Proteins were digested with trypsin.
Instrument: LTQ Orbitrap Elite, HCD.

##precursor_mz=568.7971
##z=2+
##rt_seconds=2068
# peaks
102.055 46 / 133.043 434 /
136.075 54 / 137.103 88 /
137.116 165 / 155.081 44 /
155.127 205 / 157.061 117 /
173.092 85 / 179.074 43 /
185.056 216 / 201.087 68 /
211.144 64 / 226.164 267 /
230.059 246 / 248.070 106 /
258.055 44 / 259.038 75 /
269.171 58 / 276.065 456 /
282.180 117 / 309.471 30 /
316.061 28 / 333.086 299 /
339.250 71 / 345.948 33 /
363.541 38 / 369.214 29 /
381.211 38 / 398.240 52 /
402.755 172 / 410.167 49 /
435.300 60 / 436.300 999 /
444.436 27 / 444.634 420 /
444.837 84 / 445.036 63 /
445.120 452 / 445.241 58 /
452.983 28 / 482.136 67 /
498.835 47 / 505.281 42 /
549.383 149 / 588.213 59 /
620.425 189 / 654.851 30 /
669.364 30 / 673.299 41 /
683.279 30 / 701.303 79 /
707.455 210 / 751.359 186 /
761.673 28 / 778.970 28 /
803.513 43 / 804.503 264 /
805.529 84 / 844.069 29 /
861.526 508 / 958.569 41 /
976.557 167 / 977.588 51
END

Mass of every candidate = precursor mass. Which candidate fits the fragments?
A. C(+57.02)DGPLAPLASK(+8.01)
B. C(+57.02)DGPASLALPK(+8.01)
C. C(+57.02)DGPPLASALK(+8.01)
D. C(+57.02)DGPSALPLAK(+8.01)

Candidate D. Totals of matched b and y ions: 8 for A, 12 for B, 9 for C and 15 for D.

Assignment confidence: secure, 99%
Annotation: a1 133.043, y1-H2O 137.116, internal GP 155.081, y1 155.127, internal LP 211.144, y2 226.164, a2 248.070, b2-H2O 258.055, b2 276.065, internal ALP 282.180, b3 333.086, y3 339.250, internal PSAL 369.214, y8++ 402.755, y4 436.300, y5 549.383, b6 588.213, y6 620.425, a7 673.299, b7-H2O 683.279, b7 701.303, y7 707.455, y8 804.503, y9 861.526, y10 976.557